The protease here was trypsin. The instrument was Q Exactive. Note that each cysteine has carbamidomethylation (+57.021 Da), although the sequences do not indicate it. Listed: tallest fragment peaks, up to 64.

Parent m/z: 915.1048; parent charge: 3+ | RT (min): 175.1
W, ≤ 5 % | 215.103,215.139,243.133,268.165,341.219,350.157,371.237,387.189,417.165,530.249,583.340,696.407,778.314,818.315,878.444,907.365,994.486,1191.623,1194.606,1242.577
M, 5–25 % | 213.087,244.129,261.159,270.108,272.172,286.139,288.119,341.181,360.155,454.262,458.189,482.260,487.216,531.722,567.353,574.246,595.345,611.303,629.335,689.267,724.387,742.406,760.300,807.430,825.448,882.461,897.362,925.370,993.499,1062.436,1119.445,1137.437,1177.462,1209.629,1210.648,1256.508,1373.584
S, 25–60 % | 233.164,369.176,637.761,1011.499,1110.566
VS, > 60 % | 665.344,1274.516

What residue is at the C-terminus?
Histidine [H].

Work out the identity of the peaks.
350.157 → y3 +GHH
487.216 → y4 +H
574.246 → y5 +S
689.267 → y6 +D
818.315 → y7 +E
458.189 → y8++ +P
1062.436 → y9 +F
531.722 → y9++
1177.462 → y10 +D
1274.516 → y11 +P
637.761 → y11++
1373.584 → y12 +V
261.159 → b2 +LF
742.406 → b7
897.362 → y8-H2O
1256.508 → y11-H2O
233.164 → a2
270.108 → int. PGD
286.139 → int. GEV
288.119 → int. ETG
360.155 → int. PDF
369.176 → int. PGDV
387.189 → int. TGEV
482.260 → int. PGDVI
595.345 → int. PGDVIL

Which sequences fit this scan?
LFPGDVILETGEVVPDFPEDSHGHH
Match probability: 0.99
Other contenders: nothing close

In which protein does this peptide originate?
NADH dehydrogenase [ubiquinone] 1 beta subcomplex subunit 6 (ndufb6, Q6PBJ6), residues 104 to 128.

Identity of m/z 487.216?
The ion y4 gives the peak at m/z 487.216; it corresponds to the last 4 residues (HGHH), charge 1+.